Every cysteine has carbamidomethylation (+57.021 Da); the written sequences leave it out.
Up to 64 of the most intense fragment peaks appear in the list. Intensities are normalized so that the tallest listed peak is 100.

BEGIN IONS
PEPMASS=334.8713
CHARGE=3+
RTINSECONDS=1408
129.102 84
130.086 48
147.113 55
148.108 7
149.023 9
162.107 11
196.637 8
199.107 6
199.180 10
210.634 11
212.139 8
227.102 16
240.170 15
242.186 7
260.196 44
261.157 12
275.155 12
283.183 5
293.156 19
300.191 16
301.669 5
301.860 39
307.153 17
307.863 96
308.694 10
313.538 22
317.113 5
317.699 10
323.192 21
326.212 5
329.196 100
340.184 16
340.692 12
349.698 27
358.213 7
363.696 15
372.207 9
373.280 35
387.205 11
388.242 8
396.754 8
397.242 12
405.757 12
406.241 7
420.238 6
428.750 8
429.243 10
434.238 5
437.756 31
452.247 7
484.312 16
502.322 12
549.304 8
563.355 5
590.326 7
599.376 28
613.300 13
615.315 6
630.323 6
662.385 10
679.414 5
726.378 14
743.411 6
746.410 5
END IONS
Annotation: y1 +K at 147.113 | y2 +L at 260.196 | y3 +I at 373.280 | y4 +E at 502.322 | y5 +P at 599.376 | y5^2+ at 300.191 | y6 +M[+15.9949] at 746.410 | y7^2+ +K at 437.756 | b2^2+ +KK at 129.102 | b5 +M[+15.9949]PE at 630.323 | b6 +I at 743.411 | b6^2+ at 372.207 | b7^2+ +L at 428.750 | y1-NH3 at 130.086 | y2-H2O at 242.186 | y4-H2O at 484.312 | y7-CH4SO^2+ at 405.757 | y7-NH3^2+ at 429.243 | b2-NH3 at 240.170 | b3-NH3 at 387.205 | b5-NH3 at 613.300 | b5-NH3^2+ at 307.153 | b6-CH4SO at 679.414 | b6-NH3 at 726.378 | b6-NH3^2+ at 363.696 | b7-NH3^2+ at 420.238 | prec-CH4SO^3+ at 313.538 | prec-NH3^3+ at 329.196 | int(PE-CO) at 199.107 | int(PE) at 227.102 | int(PEI) at 340.184
Peptide call: KKM[+15.9949]PEILK
Chance of being right: 0.99
Intensity explained: 61%; Bonds covered: 7 of 7

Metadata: Species: Homo sapiens. Peptides were produced with trypsin as the protease. The peptide ions were fragmented by HCD.